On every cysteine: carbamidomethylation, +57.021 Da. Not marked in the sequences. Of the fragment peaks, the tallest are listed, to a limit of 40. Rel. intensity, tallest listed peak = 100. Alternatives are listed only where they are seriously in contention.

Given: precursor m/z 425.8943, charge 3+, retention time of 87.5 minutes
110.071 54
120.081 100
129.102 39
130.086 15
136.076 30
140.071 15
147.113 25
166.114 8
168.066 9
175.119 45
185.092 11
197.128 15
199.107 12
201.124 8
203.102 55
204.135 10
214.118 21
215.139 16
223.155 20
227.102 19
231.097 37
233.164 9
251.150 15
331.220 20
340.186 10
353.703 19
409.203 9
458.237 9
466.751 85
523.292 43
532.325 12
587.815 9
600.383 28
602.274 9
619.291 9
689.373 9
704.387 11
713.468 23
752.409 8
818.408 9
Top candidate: TELPELFDRR
Est. probability: 0.99
Other candidates: -
Molecular formula: C56H90N16O18 | Matched intensity: 54% | Bond coverage: 6 of 9 | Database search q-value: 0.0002 | Protein match: Tyrosine--tRNA ligase, mitochondrial (Yars2, Q8BYL4) | Protein positions: 53-62 | Taxon: Mus musculus
Assigned peaks: {"Imm-F": 120.081, "y2(2+)": 166.114, "y1": 175.119, "int. PE-CO": 199.107, "a2": 203.102, "int. PE": 227.102, "b2": 231.097, "y2": 331.220, "int. ELP": 340.186, "y5(2+)": 353.703, "y7-NH3(2+)": 458.237, "y7(2+)": 466.751, "y8(2+)": 523.292, "y9(2+)": 587.815, "y5-NH3": 689.373, "y6-NH3": 818.408}

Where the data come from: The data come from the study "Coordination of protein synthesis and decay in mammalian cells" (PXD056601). The biological material was derived from Mus musculus. The digesting enzyme was trypsin. For these measurements the instrument was Orbitrap Exploris 480 and fragmentation was done by HCD.